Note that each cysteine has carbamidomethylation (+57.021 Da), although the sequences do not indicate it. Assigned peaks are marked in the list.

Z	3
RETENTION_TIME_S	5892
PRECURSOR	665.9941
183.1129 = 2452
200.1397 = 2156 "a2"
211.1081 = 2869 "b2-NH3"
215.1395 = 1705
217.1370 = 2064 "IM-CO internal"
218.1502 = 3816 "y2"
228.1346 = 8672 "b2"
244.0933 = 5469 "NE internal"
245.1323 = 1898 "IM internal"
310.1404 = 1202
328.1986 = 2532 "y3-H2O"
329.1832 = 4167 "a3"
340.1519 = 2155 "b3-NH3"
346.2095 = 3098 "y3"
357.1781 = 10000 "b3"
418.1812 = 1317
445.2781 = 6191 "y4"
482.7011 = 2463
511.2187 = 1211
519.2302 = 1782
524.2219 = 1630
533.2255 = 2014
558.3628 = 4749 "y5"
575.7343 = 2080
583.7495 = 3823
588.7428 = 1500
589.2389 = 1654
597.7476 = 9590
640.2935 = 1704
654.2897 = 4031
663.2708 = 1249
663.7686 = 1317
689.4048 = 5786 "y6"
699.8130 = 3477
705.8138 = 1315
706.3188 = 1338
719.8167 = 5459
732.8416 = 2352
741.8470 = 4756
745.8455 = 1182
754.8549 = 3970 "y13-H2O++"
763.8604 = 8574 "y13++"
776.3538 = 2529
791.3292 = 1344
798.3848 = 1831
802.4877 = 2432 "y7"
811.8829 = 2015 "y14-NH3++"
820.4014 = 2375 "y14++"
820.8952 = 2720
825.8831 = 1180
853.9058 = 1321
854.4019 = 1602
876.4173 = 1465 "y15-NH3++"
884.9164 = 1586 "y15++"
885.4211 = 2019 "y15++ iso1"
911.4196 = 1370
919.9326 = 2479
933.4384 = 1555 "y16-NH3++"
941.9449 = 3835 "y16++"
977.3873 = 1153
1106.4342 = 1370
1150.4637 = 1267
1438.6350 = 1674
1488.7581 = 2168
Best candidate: INELPTEETEIMIVQAK with a calcium ion in place of two protons (+37.947 Da) (unlocalised) (90%)
From protein: Bromodomain-containing protein 4 (BRD4, O60885)
Taxon: Homo sapiens
Precursor neutral mass: 1994.960 Da

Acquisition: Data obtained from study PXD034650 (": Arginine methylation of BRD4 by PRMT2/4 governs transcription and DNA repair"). organism=Homo sapiens. Conditions of this sample: strain: HEK293T; material: Myc-BRD4 immunoprecipitate gel band; genotype: overexpression of Myc-BRD4. Digestion was done with trypsin. Instrument: Orbitrap Fusion Lumos; fragmentation: HCD.